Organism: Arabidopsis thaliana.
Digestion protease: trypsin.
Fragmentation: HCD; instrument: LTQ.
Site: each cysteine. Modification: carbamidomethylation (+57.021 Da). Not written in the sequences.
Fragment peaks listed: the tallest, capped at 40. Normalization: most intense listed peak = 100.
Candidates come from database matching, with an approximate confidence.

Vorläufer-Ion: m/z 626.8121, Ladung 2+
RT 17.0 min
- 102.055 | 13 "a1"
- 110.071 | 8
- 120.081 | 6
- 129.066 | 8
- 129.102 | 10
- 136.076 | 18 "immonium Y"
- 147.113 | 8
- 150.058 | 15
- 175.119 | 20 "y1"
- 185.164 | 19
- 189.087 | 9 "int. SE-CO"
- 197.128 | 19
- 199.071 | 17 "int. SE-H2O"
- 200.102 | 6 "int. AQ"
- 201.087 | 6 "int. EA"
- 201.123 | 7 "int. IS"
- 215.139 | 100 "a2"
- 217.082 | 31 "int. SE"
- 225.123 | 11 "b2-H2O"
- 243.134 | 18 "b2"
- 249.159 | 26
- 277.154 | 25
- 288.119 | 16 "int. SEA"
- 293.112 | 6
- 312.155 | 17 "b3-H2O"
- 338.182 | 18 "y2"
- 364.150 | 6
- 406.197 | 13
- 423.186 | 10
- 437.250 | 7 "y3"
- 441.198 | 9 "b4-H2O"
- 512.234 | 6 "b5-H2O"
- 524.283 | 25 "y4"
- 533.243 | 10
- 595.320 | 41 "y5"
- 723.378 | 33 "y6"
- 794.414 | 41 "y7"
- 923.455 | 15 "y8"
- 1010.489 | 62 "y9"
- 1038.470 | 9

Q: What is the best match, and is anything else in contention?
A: EISEAQASVYR - 99%

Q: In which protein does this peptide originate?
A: IAA-amino acid hydrolase ILR1 (ILR1, P54968), residues 310 to 320; the same sequence is also encoded elsewhere (other genes: 4).

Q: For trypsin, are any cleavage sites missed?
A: Count: 0.